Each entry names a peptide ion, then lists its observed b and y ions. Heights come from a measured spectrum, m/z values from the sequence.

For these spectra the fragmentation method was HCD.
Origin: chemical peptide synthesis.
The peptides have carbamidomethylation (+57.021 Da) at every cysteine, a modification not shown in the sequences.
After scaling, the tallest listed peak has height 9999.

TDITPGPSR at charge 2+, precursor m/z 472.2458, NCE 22
[
842.44 = 200 y8
727.41 = 1899 y7
614.33 = 3300 y6
513.28 = 9999 y5
431.21 = 3601 b4
416.23 = 300 y4
364.21 = 300 y7^2+
330.17 = 1999 b3
307.67 = 500 y6^2+
257.14 = 900 y5^2+
217.08 = 1700 b2
]

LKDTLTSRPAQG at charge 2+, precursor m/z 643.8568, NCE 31
[
1083.62 = 220 b10
1045.53 = 9999 y10
930.50 = 3296 y9
915.53 = 879 b8
829.45 = 2527 y8
759.42 = 110 b7
716.37 = 5605 y7
672.39 = 330 b6
615.32 = 1977 y6
606.34 = 879 b11^2+
587.31 = 5053 y11^2+
571.34 = 989 b5
542.31 = 110 b10^2+
528.29 = 659 y5
458.26 = 879 b4
372.19 = 989 y4
357.21 = 1977 b3
242.19 = 2966 b2
204.10 = 330 y2
]

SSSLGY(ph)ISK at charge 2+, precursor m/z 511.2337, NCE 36
[
934.43 = 200 y8
847.40 = 2099 y7
760.36 = 2400 y6
647.28 = 9999 y5
590.26 = 1200 y4
380.69 = 500 y6^2+
347.23 = 1899 y3
262.10 = 500 b3
234.14 = 3200 y2
175.07 = 2199 b2
147.11 = 900 y1
]

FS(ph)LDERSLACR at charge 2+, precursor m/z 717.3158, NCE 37
[
606.30 = 2400 y5
560.28 = 500 y9^2+
519.27 = 600 y4
503.74 = 500 y8^2+
446.23 = 9999 y7^2+
406.19 = 900 y3
381.71 = 2099 y6^2+
335.15 = 500 y2
175.12 = 2300 y1
]

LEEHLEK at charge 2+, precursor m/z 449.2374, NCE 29
[
784.38 = 9999 y6
751.36 = 1600 b6
655.34 = 8998 y5
622.32 = 1300 b5
526.30 = 3100 y4
509.24 = 2700 b4
392.70 = 1100 y6^2+
389.24 = 2500 y3
276.16 = 1300 y2
243.13 = 3701 b2
147.11 = 5400 y1
]

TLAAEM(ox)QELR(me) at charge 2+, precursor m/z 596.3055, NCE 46
[
977.47 = 200 y8
906.43 = 100 y7
835.40 = 200 y6
706.36 = 300 y5
559.32 = 2400 y4
486.26 = 200 b5
431.26 = 1700 y3
357.21 = 500 b4
302.22 = 6401 y2
286.18 = 1800 b3
215.14 = 9999 b2
189.13 = 6801 y1
]

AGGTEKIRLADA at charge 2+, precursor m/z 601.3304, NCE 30
[
1073.59 = 700 y10
997.58 = 800 b10
915.53 = 2900 y8
786.48 = 2800 y7
658.39 = 3401 y6
657.36 = 1000 b7
565.81 = 6801 y11^2+
556.81 = 9999 b11^2+
545.30 = 2700 y5
537.30 = 3000 y10^2+
508.79 = 1000 y9^2+
499.29 = 3300 b10^2+
463.77 = 1500 b9^2+
458.27 = 700 y8^2+
407.23 = 1500 b8^2+
287.14 = 1100 b4
205.08 = 1200 y2
186.09 = 800 b3
129.07 = 500 b2
]

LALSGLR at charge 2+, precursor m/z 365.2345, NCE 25
[
616.38 = 4799 y6
545.34 = 9999 y5
432.26 = 4799 y4
345.22 = 1100 y3
298.21 = 1100 b3
288.20 = 400 y2
273.17 = 500 y5^2+
185.13 = 4299 b2
175.12 = 500 y1
]